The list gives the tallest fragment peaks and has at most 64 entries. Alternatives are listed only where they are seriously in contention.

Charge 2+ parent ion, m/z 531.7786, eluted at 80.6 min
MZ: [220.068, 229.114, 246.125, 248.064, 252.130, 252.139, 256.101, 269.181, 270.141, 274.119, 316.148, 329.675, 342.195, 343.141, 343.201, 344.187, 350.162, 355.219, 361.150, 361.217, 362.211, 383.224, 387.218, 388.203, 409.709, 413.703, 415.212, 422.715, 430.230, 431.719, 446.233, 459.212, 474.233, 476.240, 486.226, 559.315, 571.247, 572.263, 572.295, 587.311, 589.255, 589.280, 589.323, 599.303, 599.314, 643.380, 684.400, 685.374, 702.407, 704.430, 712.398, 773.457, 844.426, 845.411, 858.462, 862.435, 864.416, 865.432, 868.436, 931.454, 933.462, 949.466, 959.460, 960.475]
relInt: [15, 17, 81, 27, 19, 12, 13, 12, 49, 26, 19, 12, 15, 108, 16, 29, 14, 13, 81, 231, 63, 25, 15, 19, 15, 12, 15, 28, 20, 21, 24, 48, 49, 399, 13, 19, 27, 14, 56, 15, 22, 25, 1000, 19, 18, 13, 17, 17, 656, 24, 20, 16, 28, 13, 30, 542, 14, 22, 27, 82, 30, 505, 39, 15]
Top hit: LSC(cam)LLDSVR
Posterior probability: 99%
PTMs: carbamidomethylation on C3
Formula: C44H79N13O15S
Share of listed intensity explained: 84%
Bonds covered: 6 of 8
Observed mass: 1061.543 Da
Marked peaks:
589.323  y5
702.407  y6
862.435  y7
949.466  y8
476.240  y4
361.217  y3
343.141  b3-H2O
931.454  y8-H2O
361.150  b3
246.125  internal C(cam)L-CO
572.295  y5-NH3
474.233  b4
459.212  y4-NH3
344.187  y3-NH3
844.426  y7-H2O
422.715  y7-H2O 2+
274.119  internal C(cam)L
431.719  y7 2+
316.148  internal LDS
684.400  y6-H2O
685.374  y6-NH3
229.114  internal LD
343.201  y3-H2O
415.212  internal LDSV
587.311  b5
845.411  y7-NH3

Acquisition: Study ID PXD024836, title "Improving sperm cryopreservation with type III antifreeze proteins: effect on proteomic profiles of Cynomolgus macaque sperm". Sample conditions: organism: Macaca fascicularis; material: sperm. Protein digestion was performed with trypsin. Instrument | timsTOF Pro.